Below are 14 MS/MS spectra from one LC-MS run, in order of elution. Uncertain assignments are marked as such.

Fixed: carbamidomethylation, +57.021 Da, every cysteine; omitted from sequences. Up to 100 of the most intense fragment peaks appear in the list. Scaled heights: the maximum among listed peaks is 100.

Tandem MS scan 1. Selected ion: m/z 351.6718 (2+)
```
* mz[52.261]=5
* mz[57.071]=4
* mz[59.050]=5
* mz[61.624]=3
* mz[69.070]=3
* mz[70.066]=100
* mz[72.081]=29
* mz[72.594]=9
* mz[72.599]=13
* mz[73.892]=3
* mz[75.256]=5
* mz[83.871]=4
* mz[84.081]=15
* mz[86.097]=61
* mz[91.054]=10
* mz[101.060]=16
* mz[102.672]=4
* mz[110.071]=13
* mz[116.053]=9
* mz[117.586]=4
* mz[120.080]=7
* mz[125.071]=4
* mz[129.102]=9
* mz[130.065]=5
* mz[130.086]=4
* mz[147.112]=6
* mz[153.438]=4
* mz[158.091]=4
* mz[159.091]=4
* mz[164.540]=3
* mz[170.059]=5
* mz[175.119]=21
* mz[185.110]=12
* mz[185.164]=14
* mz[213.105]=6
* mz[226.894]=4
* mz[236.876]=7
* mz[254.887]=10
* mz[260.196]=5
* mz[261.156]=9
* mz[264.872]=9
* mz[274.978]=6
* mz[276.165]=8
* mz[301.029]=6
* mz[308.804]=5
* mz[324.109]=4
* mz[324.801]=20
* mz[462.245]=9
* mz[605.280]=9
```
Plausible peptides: unknown

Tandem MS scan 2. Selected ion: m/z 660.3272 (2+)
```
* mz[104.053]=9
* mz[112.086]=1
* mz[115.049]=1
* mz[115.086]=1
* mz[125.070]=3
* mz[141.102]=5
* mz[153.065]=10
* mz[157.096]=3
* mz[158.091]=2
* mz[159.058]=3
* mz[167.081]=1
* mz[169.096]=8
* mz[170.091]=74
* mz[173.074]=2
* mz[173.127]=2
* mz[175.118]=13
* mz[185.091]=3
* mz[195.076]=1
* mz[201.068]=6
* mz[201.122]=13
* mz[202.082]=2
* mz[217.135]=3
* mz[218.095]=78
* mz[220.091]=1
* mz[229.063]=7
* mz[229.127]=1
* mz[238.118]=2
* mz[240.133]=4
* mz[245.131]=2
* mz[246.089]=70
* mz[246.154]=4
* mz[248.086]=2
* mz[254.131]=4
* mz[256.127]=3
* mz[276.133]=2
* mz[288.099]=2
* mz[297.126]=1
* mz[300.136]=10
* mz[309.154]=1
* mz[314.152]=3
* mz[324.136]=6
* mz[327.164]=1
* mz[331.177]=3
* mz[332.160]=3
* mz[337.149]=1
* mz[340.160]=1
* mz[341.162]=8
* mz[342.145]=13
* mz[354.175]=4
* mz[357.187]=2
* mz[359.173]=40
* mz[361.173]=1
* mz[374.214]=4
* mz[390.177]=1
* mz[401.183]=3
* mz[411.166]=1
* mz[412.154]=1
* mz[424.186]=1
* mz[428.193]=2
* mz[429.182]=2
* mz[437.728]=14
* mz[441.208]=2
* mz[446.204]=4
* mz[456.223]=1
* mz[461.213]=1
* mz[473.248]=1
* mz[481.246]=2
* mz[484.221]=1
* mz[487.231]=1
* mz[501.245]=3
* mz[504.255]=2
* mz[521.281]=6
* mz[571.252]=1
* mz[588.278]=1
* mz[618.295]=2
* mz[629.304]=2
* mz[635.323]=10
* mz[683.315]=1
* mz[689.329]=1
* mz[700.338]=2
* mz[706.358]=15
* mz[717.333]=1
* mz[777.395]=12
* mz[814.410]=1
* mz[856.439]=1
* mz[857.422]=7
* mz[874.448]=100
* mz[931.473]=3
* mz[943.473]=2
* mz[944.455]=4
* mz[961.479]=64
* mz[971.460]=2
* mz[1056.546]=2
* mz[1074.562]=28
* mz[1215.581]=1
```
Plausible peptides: {"NMLSPAANFQAR": 0.90}
Monoisotopic mass: 1318.6452 Da
Explained intensity: 79%
Fragment ions: 175.118 = y1 | 246.154 = y2 | 374.214 = y3 | 521.281 = y4 | 635.323 = y5 | 706.358 = y6 | 777.395 = y7 | 874.448 = y8 | 437.728 = y8²⁺ | 961.479 = y9 | 481.246 = y9²⁺ | 1074.562 = y10 | 246.089 = b2 | 359.173 = b3 | 446.204 = b4 | 158.091 = y1-NH3 | 229.127 = y2-NH3 | 357.187 = y3-NH3 | 504.255 = y4-NH3 | 618.295 = y5-NH3 | 689.329 = y6-NH3 | 857.422 = y8-NH3 | 943.473 = y9-H2O | 944.455 = y9-NH3 | 1056.546 = y10-H2O | 229.063 = b2-NH3 | 341.162 = b3-H2O | 342.145 = b3-NH3 | 428.193 = b4-H2O | 429.182 = b4-NH3 | 218.095 = a2 | 331.177 = a3 | 141.102 = int. PA-CO | 157.096 = int. SP-CO | 167.081 = int. SP-H2O | 169.096 = int. PA | 173.127 = int. LS-CO | 185.091 = int. SP | 201.122 = int. LS | 217.135 = int. ML-CO | 238.118 = int. SPA-H2O | 240.133 = int. PAA | 245.131 = int. ML | 256.127 = int. SPA | 276.133 = int. FQ | 314.152 = int. MLS-H2O | 327.164 = int. SPAA | 332.160 = int. MLS | 354.175 = int. PAAN | 390.177 = int. NFQ | 461.213 = int. ANFQ | 501.245 = int. PAANF | 629.304 = int. PAANFQ | 104.053 = immonium M | 112.086 = immonium R-NH3

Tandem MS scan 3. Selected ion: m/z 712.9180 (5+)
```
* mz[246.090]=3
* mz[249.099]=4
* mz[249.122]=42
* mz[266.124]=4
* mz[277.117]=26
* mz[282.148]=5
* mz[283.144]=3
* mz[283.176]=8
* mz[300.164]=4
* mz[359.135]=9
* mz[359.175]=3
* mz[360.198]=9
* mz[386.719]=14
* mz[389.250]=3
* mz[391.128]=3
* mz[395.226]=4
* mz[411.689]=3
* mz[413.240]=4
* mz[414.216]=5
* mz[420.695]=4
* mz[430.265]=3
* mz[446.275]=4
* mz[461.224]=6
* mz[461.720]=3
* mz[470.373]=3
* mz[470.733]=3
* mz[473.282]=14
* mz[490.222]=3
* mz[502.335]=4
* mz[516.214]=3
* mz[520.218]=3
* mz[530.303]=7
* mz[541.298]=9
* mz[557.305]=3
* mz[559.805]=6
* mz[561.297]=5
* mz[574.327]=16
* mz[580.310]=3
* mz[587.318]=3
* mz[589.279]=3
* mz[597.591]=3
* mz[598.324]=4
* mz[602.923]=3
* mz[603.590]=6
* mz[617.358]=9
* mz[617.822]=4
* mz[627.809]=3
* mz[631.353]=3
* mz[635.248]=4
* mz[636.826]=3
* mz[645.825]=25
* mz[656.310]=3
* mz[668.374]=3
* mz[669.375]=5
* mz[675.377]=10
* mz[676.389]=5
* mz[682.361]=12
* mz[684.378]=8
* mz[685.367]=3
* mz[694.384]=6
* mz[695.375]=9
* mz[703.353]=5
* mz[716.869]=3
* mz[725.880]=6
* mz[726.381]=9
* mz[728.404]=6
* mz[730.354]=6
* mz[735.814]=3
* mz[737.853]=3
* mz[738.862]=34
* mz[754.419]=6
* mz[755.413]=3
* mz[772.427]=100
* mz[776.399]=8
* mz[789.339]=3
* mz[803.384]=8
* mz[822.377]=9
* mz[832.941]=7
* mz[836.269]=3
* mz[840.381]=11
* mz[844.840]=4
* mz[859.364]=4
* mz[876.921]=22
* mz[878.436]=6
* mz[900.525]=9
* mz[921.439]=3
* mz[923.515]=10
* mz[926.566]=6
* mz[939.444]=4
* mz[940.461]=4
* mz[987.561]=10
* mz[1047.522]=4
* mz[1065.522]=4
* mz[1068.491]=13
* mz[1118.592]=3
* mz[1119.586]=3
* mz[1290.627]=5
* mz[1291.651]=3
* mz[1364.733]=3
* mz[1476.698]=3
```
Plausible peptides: not identified

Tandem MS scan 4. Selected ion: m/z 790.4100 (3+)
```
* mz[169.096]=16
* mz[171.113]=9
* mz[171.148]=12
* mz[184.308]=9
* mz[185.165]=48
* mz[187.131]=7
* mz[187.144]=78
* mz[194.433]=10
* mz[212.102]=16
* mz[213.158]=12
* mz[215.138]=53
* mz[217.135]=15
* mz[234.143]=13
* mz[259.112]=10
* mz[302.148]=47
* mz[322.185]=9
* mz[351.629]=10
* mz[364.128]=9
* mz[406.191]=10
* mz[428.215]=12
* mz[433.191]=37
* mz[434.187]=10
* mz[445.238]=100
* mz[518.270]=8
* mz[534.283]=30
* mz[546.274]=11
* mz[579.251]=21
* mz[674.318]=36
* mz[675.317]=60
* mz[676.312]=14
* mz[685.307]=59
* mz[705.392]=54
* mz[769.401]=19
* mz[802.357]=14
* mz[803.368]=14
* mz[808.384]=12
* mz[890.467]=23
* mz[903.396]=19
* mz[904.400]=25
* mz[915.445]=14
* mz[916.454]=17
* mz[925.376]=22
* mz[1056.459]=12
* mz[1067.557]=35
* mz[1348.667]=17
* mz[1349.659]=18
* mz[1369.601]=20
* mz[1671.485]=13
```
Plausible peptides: {"TLIDPTQHDPALPAGHPFSNIK": 0.60}
Fragment ions: 705.392 = y6 | 1067.557 = y10 | 534.283 = y10²⁺ | 215.138 = b2 | 769.401 = b7 | 187.144 = a2 | 579.251 = int. PTQHD

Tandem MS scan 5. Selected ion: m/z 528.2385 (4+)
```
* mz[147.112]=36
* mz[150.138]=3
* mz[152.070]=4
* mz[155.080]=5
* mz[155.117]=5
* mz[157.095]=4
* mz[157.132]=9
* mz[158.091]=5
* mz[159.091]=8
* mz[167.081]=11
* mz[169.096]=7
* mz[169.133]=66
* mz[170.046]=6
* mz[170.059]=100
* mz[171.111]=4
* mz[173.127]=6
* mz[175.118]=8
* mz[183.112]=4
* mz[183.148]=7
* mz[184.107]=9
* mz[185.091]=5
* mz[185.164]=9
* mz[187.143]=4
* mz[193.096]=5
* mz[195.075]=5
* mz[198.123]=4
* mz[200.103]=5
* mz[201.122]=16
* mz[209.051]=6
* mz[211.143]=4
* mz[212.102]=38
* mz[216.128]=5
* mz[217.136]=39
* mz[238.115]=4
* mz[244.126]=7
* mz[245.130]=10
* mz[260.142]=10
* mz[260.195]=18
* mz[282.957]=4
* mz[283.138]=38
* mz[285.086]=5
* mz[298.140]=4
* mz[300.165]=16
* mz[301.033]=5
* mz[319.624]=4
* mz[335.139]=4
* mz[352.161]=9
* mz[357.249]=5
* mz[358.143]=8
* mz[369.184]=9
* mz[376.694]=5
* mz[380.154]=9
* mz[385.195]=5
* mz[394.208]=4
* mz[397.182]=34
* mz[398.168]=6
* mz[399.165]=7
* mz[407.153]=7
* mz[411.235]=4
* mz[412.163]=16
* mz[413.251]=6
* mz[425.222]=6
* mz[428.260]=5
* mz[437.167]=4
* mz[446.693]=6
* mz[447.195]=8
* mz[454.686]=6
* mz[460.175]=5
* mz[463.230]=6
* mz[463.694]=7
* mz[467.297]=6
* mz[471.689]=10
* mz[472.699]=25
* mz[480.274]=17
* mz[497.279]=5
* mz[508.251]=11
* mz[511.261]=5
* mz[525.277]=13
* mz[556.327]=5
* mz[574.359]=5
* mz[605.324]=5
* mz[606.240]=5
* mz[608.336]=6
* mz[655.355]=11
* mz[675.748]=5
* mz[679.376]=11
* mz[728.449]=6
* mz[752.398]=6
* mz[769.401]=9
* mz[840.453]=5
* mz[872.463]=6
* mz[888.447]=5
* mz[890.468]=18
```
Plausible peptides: unassigned

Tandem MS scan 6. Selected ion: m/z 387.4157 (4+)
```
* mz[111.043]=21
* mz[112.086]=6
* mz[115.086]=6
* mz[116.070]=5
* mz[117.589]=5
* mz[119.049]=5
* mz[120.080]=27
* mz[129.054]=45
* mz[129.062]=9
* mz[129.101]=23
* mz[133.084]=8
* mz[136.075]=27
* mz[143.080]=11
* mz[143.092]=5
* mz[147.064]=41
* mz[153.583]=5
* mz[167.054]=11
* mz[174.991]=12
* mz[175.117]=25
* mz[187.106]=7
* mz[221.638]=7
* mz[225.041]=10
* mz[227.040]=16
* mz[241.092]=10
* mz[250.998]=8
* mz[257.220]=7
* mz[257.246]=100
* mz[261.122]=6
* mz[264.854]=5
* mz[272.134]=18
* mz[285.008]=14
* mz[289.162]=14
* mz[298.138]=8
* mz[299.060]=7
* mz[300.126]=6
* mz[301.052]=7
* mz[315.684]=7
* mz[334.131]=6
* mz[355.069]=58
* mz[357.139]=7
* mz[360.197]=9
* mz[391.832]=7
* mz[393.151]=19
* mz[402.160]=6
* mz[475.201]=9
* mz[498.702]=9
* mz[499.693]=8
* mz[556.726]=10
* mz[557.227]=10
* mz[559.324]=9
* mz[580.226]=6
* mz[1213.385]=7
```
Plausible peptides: unassigned

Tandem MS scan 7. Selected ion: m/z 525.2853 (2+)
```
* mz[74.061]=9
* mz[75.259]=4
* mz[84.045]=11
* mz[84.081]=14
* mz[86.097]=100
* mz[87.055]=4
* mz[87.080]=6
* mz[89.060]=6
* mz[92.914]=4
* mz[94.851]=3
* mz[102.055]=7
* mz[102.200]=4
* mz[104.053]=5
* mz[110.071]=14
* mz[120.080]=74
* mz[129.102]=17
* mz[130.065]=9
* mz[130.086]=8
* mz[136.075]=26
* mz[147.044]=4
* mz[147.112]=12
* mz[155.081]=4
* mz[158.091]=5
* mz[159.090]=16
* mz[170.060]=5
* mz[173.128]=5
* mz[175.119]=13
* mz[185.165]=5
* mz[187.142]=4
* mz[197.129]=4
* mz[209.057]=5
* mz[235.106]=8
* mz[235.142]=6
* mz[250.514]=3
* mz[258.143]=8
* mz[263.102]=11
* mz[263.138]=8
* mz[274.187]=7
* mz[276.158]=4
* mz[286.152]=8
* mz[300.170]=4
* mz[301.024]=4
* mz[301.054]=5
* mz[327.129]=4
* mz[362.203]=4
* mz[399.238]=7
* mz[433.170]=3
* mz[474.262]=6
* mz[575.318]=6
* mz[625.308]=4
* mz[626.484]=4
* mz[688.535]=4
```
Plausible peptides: {"FDLVWIEK": 0.55}
Fragment ions: 147.112 = y1 | 276.158 = y2 | 575.318 = y4 | 263.102 = b2 | 129.102 = y1-H2O | 130.086 = y1-NH3 | 258.143 = y2-H2O | 235.106 = a2 | 300.170 = int. WI | 399.238 = int. LVW | 84.045 = immonium E-H2O | 84.081 = immonium K-NH3 | 86.097 = immonium L/I | 102.055 = immonium E | 120.080 = immonium F | 159.090 = immonium W

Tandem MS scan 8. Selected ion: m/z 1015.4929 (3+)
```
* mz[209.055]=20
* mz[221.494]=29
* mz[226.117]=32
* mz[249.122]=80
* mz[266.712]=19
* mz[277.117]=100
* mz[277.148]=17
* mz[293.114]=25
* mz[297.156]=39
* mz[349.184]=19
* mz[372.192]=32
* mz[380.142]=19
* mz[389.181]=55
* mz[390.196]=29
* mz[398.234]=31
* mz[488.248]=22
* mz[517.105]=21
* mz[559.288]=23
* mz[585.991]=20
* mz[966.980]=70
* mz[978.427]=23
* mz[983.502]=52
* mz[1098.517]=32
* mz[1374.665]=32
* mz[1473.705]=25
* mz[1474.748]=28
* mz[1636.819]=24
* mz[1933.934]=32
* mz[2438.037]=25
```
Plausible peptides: no confident match

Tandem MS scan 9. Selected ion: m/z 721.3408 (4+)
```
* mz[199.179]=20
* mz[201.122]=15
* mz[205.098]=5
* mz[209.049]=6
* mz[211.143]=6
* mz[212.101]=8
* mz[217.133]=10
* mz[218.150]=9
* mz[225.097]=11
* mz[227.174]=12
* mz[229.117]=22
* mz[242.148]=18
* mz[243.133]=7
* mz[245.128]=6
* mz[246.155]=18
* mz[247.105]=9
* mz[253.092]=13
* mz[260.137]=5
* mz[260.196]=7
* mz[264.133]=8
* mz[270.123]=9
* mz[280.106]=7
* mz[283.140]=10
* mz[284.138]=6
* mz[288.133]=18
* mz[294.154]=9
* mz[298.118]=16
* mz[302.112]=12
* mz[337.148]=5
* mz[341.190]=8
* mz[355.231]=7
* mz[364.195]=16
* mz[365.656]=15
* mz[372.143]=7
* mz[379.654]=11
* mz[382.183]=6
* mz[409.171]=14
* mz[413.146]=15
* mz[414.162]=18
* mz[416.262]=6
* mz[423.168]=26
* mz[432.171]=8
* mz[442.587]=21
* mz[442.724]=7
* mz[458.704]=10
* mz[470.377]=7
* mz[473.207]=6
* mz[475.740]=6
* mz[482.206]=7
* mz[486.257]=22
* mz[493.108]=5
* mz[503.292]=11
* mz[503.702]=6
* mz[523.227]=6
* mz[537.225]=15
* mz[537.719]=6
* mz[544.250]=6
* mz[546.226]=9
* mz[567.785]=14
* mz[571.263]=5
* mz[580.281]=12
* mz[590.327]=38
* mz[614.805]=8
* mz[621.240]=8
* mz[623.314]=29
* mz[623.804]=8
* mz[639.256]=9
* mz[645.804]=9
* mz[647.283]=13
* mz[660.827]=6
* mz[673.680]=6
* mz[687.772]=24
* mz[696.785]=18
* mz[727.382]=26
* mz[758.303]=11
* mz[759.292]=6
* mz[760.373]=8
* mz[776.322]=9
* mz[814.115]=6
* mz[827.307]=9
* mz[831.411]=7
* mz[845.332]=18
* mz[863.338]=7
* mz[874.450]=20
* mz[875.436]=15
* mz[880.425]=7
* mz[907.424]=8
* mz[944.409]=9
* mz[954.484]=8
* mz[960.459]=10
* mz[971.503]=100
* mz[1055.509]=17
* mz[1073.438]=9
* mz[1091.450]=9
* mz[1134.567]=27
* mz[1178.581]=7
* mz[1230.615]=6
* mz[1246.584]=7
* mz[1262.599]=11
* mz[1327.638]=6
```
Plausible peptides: unidentified

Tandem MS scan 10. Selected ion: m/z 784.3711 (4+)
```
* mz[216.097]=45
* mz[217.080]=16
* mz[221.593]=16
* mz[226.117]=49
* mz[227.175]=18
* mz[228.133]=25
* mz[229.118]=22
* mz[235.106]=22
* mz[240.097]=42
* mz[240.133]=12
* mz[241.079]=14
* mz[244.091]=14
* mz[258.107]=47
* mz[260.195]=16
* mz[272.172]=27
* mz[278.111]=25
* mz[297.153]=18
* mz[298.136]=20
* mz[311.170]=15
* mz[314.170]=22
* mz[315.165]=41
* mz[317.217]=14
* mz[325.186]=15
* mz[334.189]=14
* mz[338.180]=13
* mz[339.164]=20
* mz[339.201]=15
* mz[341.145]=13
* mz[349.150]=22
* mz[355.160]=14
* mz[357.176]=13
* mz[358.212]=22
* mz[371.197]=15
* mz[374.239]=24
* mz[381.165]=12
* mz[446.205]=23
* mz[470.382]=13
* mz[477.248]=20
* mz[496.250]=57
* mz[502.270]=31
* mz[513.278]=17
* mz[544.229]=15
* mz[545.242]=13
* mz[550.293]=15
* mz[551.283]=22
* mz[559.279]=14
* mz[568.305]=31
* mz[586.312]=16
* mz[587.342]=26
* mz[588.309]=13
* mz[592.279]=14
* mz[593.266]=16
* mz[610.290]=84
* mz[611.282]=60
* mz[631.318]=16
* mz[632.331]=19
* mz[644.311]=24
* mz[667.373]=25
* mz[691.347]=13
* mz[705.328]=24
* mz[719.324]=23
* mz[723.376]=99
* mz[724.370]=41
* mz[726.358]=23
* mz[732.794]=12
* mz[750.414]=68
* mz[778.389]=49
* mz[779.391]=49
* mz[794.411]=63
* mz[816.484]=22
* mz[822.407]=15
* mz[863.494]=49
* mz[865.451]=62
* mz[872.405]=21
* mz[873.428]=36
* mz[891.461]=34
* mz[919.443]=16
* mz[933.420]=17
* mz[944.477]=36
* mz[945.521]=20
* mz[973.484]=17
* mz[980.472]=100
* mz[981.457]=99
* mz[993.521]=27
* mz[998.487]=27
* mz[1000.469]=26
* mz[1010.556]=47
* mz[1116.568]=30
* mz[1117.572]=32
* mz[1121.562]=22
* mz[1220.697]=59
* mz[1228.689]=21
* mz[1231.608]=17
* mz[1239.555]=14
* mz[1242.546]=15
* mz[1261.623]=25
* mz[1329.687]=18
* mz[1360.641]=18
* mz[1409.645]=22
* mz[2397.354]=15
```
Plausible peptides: no peptide assigned

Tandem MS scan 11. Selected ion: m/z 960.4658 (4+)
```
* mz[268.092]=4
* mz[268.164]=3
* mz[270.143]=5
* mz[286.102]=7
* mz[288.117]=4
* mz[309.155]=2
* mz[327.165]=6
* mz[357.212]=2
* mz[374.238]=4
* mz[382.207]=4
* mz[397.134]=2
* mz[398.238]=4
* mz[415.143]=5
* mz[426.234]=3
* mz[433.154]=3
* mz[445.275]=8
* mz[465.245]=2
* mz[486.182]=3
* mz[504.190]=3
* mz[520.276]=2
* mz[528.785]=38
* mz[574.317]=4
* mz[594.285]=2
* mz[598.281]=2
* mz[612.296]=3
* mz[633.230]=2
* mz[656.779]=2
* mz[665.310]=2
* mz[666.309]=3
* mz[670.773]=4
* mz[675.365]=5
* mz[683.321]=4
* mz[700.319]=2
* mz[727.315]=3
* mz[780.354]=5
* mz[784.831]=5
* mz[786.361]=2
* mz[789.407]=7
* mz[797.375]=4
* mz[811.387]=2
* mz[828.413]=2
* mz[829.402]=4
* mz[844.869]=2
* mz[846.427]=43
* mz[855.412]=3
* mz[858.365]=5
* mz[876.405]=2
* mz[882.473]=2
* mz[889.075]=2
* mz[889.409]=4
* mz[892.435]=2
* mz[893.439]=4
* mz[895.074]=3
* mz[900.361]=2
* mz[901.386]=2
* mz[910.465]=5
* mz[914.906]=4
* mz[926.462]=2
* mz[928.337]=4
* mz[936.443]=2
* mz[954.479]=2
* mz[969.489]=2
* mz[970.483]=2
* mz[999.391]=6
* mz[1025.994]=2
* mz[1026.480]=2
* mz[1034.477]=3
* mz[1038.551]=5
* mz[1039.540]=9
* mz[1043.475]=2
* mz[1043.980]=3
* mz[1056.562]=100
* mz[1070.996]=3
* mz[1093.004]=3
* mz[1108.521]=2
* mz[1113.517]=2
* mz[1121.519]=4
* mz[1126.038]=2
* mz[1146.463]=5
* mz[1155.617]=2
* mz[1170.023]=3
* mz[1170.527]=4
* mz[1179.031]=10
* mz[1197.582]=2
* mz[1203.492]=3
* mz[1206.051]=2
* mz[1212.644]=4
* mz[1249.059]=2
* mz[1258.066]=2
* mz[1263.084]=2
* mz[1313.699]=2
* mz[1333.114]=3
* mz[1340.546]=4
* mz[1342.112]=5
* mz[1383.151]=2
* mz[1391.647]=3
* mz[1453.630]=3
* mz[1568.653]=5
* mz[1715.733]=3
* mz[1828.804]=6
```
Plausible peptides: {"DTSEAETGHAFGHLDFLKEVGDPATGVPIGNTEANLK with an M+1 precursor": 0.90}
Monoisotopic mass: 3836.8493 Da
Explained intensity: 79%
Fragment ions: 374.238 = y3 | 445.275 = y4 | 574.317 = y5 | 675.365 = y6 | 789.407 = y7 | 846.427 = y8 | 1056.562 = y10 | 528.785 = y10²⁺ | 1212.644 = y12 | 1313.699 = y13 | 433.154 = b4 | 504.190 = b5 | 633.230 = b6 | 999.391 = b10 | 1146.463 = b11 | 1203.492 = b12 | 1340.546 = b13 | 670.773 = b13²⁺ | 1453.630 = b14 | 727.315 = b14²⁺ | 1568.653 = b15 | 784.831 = b15²⁺ | 1715.733 = b16 | 858.365 = b16²⁺ | 1828.804 = b17 | 914.906 = b17²⁺ | 1043.475 = b19²⁺ | 1093.004 = b20²⁺ | 1121.519 = b21²⁺ | 1179.031 = b22²⁺ | 786.361 = b22³⁺ | 1263.084 = b24²⁺ | 1342.112 = b26²⁺ | 895.074 = b26³⁺ | 1391.647 = b27²⁺ | 357.212 = y3-NH3 | 828.413 = y8-H2O | 829.402 = y8-NH3 | 1038.551 = y10-H2O | 1039.540 = y10-NH3 | 520.276 = y10-NH3²⁺ | 286.102 = b3-H2O | 415.143 = b4-H2O | 486.182 = b5-H2O | 1034.477 = b19-H2O²⁺ | 1170.023 = b22-H2O²⁺ | 1170.527 = b22-NH3²⁺ | 1333.114 = b26-H2O²⁺ | 268.164 = int. PIG | 270.143 = int. PAT | 288.117 = int. SEA | 327.165 = int. PATG | 382.207 = int. PIGN | 426.234 = int. PATGV | 612.296 = int. PIGNTE | 1043.980 = b19²⁺ M+1

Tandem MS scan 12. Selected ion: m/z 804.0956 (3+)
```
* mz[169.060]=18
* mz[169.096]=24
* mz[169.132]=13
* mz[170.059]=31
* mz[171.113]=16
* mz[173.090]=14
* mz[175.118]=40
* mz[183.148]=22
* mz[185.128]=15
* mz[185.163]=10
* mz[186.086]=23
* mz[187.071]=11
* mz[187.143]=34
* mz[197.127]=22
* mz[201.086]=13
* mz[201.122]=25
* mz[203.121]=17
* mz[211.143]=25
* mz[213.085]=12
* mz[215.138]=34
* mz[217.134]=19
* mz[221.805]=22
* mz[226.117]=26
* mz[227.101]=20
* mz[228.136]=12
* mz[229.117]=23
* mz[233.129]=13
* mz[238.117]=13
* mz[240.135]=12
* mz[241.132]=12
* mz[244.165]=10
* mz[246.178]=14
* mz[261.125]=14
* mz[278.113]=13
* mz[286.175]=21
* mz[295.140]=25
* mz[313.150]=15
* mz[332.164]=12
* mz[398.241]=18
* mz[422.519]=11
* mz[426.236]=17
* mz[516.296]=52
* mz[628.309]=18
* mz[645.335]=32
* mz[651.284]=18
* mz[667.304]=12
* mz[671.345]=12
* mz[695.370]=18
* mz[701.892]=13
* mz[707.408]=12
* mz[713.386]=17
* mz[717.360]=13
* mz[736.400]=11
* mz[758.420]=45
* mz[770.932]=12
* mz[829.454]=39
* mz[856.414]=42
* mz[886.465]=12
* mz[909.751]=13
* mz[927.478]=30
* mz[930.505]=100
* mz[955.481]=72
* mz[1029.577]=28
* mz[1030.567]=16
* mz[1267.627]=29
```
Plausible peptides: no confident match

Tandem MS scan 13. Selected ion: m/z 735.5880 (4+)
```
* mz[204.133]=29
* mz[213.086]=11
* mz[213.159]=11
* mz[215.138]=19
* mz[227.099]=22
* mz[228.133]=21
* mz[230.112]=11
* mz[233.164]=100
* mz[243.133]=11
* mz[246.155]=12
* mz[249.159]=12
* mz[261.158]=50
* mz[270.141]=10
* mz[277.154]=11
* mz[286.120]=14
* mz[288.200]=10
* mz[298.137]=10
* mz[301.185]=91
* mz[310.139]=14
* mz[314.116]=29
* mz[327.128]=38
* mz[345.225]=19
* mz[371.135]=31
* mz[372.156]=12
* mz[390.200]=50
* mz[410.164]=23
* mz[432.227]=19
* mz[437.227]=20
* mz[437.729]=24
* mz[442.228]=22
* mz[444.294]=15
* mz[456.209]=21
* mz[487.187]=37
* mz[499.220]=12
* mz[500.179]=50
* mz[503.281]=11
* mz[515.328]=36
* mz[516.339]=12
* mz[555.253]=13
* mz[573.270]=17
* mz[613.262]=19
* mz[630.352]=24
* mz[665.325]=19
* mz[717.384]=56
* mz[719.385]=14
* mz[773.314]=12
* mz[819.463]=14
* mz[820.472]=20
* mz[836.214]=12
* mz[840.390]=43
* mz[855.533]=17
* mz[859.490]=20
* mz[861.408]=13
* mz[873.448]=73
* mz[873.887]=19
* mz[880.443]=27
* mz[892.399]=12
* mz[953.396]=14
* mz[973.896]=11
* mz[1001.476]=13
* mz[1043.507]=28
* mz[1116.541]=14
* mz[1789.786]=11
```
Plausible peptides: no confident match

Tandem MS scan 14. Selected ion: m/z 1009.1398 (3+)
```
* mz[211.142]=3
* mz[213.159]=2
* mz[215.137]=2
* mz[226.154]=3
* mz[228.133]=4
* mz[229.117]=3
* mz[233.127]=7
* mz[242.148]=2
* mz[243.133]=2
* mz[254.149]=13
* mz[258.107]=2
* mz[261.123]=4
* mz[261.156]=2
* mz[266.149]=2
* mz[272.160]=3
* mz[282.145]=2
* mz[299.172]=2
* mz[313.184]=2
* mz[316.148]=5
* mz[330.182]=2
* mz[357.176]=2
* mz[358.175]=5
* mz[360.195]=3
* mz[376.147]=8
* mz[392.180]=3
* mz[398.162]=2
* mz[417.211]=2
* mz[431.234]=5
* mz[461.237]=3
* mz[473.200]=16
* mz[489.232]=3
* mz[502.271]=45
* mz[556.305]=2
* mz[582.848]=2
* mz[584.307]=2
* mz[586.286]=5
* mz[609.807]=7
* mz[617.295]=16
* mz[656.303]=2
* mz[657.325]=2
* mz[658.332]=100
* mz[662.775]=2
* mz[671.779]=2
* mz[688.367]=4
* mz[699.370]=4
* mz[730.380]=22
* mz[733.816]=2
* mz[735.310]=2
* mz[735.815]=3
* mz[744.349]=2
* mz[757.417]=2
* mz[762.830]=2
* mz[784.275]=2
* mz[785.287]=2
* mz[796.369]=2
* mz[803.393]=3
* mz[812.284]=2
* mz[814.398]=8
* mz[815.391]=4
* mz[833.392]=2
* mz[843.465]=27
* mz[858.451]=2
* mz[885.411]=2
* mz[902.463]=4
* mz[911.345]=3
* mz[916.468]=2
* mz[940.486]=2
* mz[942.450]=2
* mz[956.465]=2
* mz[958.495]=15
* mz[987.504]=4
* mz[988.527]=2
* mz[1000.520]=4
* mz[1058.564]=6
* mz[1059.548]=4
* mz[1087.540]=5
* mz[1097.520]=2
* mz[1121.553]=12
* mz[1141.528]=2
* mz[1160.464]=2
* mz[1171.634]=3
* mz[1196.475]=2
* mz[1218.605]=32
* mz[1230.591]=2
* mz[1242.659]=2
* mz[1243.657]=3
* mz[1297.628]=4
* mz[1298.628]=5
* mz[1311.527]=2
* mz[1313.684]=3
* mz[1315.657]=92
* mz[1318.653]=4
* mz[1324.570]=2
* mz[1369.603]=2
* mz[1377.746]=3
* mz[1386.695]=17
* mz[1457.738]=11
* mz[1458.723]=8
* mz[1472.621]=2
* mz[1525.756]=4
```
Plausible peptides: no confident match

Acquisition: The sample under study is from Nitrospira moscoviensis. Recorded for this sample: run type: fraction series; strain: M-1; genome: NZ_CP011801.1; material: cells; medium: NOB mineral salts medium with nitrite; setting: membrane bioreactor, steady state; extract: soluble protein fraction, high pH reversed-phase fractionated; fraction: high pH fraction 6. The protease used was trypsin. Data were collected on Q Exactive.